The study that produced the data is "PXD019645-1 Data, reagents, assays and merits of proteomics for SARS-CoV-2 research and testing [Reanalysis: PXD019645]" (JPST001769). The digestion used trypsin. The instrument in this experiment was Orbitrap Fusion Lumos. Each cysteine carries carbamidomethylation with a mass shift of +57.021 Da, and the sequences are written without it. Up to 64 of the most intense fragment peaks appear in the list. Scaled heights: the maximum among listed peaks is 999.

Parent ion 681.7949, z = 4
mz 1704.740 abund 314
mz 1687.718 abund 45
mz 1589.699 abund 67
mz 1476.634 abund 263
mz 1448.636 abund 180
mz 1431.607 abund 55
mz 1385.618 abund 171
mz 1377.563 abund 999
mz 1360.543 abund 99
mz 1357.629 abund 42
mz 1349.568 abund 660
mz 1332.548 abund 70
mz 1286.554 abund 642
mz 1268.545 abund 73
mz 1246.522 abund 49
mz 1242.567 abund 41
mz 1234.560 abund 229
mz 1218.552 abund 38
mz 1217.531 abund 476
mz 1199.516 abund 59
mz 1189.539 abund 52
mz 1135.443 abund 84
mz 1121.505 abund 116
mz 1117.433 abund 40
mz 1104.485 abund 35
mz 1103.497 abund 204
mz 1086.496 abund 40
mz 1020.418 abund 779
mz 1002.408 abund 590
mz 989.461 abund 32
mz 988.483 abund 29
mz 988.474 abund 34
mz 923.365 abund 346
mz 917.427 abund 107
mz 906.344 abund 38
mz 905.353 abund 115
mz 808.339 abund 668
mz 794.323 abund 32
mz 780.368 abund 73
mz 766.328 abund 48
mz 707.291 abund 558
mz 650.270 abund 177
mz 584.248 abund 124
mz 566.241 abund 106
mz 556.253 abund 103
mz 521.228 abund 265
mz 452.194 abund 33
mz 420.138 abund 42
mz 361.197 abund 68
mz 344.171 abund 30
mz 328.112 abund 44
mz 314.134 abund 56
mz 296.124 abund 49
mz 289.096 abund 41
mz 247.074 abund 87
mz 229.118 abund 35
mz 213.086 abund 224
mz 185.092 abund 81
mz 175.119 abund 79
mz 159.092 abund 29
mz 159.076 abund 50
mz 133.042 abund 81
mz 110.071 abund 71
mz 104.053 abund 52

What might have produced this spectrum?
1) MDLSHPVHADNCVLDPDTGECWR, 0.99

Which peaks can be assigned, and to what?
104.053 is imm. M; 110.071 is imm. H; 133.042 is imm. C(cam); 159.076 is internal-TG; 159.092 is imm. W; 175.119 is y1; 185.092 is internal-DP-CO; 213.086 is internal-DP; 229.118 is internal-DL; 247.074 is b2; 296.124 is internal-PDT-H2O; 314.134 is internal-PDT; 328.112 is internal-DPD; 344.171 is y2-NH3; 361.197 is y2; 521.228 is y3; 556.253 is a5; 566.241 is b5-H2O; 584.248 is b5; 650.270 is y4; 707.291 is y5; 780.368 is b7; 808.339 is y6; 905.353 is y7-H2O; 906.344 is y7-NH3; 917.427 is b8; 923.365 is y7; 1002.408 is y8-H2O; 1020.418 is y8; 1103.497 is b10; 1117.433 is y9-H2O; 1135.443 is y9; 1189.539 is a11; 1199.516 is b11-H2O; 1217.531 is b11; 1349.568 is a12; 1360.543 is b12-NH3; 1377.563 is b12; 1448.636 is a13; 1476.634 is b13; 1687.718 is b15-NH3; 1704.740 is b15

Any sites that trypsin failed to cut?
The peptide contains none.